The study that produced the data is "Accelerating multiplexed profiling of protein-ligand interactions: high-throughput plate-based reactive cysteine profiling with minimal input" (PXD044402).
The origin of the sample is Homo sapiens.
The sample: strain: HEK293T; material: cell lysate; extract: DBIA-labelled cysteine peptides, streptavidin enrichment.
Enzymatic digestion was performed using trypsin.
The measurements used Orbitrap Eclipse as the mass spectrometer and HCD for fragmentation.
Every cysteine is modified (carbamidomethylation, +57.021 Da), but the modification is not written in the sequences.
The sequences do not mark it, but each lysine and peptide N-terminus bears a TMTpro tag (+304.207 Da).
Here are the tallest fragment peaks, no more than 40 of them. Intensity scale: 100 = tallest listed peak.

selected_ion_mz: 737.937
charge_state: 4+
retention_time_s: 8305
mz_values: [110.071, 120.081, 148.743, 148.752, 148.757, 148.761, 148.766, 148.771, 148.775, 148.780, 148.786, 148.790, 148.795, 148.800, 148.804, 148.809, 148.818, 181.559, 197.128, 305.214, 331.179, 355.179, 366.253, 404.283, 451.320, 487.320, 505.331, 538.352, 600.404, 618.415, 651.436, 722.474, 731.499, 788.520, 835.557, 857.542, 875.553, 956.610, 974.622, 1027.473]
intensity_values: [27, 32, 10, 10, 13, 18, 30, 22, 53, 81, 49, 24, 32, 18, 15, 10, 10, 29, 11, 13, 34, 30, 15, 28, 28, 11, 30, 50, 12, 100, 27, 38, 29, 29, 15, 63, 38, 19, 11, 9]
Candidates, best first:
1) VTLLGSVIFTFQHTQHLAISK - 99%
PTMs: only the fixed ones
Formula: C125[13C]14H224N30[15N]4O35
Monoisotopic mass: 2947.7144 Da
Fragment ions: {"110.071": "imm H", "120.081": "imm F", "305.214": "tag ion", "404.283": "b1+", "451.320": "y1+", "487.320": "b2-H2O+", "505.331": "b2+", "538.352": "y2+", "600.404": "b3-H2O+", "618.415": "b3+", "651.436": "y3+", "722.474": "y4+", "731.499": "b4+", "788.520": "b5+", "835.557": "y5+", "857.542": "b6-H2O+", "875.553": "b6+", "956.610": "b7-H2O+", "974.622": "b7+"}